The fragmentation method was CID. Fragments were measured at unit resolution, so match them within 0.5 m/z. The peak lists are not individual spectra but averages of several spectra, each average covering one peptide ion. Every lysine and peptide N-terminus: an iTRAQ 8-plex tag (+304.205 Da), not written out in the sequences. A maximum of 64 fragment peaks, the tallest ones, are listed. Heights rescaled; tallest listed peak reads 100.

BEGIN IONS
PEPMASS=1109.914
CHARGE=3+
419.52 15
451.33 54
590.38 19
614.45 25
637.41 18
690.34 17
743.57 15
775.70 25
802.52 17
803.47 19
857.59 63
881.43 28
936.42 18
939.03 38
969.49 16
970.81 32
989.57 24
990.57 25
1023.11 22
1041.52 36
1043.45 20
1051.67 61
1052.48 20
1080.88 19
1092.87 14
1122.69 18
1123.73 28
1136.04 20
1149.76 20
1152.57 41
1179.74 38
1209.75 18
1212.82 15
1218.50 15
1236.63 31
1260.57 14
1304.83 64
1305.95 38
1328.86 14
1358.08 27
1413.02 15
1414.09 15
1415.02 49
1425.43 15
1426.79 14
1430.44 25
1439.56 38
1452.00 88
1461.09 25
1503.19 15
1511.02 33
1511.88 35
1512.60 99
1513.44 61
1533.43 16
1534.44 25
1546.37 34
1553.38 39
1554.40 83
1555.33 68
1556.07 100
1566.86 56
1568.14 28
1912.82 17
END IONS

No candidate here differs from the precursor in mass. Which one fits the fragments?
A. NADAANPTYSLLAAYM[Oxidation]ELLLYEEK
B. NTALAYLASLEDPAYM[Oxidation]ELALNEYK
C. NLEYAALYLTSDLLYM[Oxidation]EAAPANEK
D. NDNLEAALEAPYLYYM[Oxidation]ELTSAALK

The answer is NTALAYLASLEDPAYM[Oxidation]ELALNEYK, option B.

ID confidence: near certain
Fragment matches:
1452.00: b11+
1304.83: b10-H2O+
857.59: y4+
1051.67: b7+
1566.86: b12+
451.33: y1+
1439.56: b23++
939.03: y13++
1179.74: b19++
1305.95: b10-H2O+ M+1
1041.52: y6+
970.81: y5+
1236.63: b20++
881.43: y12++
1358.08: b22++
1430.44: b23-H2O++
614.45: y2+
1023.11: b16++
1052.48: b7+ M+1
1209.75: b9+
1122.69: b8+
743.57: y3+
419.52: b1+